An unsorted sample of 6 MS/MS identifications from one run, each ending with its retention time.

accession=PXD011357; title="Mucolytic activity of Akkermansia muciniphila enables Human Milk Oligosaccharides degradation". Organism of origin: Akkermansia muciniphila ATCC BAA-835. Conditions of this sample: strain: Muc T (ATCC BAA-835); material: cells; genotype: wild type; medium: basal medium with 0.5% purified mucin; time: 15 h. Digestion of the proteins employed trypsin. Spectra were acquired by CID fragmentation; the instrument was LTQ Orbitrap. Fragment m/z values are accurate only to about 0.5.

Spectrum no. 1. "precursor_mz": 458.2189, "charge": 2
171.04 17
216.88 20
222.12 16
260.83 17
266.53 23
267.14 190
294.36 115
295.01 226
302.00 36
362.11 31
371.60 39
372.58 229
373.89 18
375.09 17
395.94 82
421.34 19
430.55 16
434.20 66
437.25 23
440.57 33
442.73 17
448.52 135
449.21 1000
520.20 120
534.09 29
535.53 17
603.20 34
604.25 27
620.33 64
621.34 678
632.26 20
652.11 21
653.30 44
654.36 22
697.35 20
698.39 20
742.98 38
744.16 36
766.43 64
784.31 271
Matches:
- MYTPEFK 98%
Fragment ions: 267.14 (a2); 294.36 (y2); 295.01 (b2); 395.94 (b3); 449.21 (p-H2O(2+)); 520.20 (y4); 603.20 (y5-H2O); 621.34 (y5); 766.43 (y6-H2O); 784.31 (y6)
Elution time: 24.1 minutes

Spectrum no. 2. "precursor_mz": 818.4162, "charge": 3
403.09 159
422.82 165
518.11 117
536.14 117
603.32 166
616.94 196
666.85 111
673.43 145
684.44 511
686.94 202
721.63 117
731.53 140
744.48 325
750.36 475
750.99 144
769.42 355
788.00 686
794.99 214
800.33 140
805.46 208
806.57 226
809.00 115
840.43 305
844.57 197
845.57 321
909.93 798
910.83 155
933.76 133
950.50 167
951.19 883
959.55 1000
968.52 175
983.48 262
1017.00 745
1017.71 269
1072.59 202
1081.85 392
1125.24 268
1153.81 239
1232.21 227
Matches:
- FGSEDVEDTKLSADDLKELVSR 90%
Fragment ions: 403.09 (b4-H2O); 422.82 (y7(2+)); 518.11 (b5-H2O); 536.14 (b5); 603.32 (y5); 616.94 (y11(2+)); 673.43 (y12(2+)); 721.63 (y19(3+)); 731.53 (y6); 750.36 (y20(3+)); 769.42 (y21(3+)); 788.00 (y14(2+)); 805.46 (b15(2+)); 844.57 (y7); 845.57 (y15(2+)); 909.93 (y16(2+)); 950.50 (y17-H2O(2+)); 959.55 (y8); 1017.00 (y18(2+)); 1072.59 (y19-H2O(2+)); 1081.85 (y19(2+)); 1125.24 (y20(2+)); 1153.81 (y21(2+))
Elution time: 37.3 minutes

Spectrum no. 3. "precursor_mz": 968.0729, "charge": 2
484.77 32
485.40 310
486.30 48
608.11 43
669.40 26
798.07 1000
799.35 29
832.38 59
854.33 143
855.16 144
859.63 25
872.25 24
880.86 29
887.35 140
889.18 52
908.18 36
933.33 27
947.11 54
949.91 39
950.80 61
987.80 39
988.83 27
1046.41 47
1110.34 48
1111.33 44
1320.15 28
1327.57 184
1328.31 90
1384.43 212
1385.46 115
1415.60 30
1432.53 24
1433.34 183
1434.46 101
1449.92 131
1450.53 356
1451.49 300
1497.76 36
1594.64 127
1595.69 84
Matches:
- LNLPIGPLAVDYAIPIQK 99%
Fragment ions: 485.40 (y4); 486.30 (y4+i); 608.11 (b6); 669.40 (y6); 798.07 (y15(2+)); 832.38 (y7); 854.33 (y16(2+)); 872.25 (b9-NH3); 889.18 (b9); 947.11 (y8); 1046.41 (y9); 1327.57 (y12); 1384.43 (y13); 1385.46 (y13+i); 1432.53 (b14-H2O); 1450.53 (b14); 1451.49 (b14+i); 1497.76 (y14); 1594.64 (y15); 1595.69 (y15+i)
Elution time: 50.6 minutes

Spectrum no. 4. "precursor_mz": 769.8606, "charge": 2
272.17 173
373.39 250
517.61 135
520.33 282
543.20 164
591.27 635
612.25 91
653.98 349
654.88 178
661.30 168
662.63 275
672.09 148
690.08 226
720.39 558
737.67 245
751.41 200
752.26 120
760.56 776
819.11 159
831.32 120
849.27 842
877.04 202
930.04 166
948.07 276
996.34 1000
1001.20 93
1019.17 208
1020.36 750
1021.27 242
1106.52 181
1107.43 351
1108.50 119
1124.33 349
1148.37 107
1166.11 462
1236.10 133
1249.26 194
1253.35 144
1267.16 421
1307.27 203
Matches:
- LTAEQFEEAM[+15.9949]TPR 99%
Fragment ions: 272.17 (y2); 520.33 (y4); 543.20 (b5); 591.27 (y5); 662.63 (y11(2+)); 672.09 (b6-H2O); 690.08 (b6); 720.39 (y6); 760.56 (p-H2O(2+)); 819.11 (b7); 831.32 (y7-H2O); 849.27 (y7); 948.07 (b8); 996.34 (y8); 1001.20 (b9-H2O); 1019.17 (b9); 1124.33 (y9); 1148.37 (b10-H2O); 1249.26 (b11-H2O); 1253.35 (y10)
Elution time: 24.4 minutes

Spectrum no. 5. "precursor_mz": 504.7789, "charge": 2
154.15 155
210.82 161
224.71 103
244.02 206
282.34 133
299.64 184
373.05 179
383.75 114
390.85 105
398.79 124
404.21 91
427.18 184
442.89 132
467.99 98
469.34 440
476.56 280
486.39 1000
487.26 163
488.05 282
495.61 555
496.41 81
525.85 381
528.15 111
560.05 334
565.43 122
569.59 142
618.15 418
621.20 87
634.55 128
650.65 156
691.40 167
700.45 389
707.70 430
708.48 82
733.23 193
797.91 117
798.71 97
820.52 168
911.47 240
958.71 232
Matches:
- STLFNAVTR 98%
Fragment ions: 495.61 (p-H2O(2+)); 560.05 (y5); 707.70 (y6); 733.23 (b7); 820.52 (y7)
Elution time: 27.6 minutes

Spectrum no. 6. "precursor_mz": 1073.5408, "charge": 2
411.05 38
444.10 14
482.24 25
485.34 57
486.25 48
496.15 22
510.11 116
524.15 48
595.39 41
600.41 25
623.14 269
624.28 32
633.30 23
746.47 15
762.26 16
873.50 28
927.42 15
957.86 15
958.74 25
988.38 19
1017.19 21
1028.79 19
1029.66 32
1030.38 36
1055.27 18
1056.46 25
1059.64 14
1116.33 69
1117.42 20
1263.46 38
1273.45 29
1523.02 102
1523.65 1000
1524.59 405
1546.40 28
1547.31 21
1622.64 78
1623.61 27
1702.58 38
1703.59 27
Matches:
- IPEALVPYFGADC[+57.0215]IRPEQA 99%
Fragment ions: 411.05 (b4); 444.10 (y4); 496.15 (a5); 524.15 (b5); 623.14 (b6); 624.28 (b6+i); 988.38 (y8); 1030.38 (b9); 1116.33 (y10); 1117.42 (y10+i); 1263.46 (y11); 1273.45 (b12); 1523.65 (y13); 1524.59 (y13+i); 1622.64 (y14); 1623.61 (y14+i); 1702.58 (b15); 1703.59 (b15+i)
Elution time: 43.9 minutes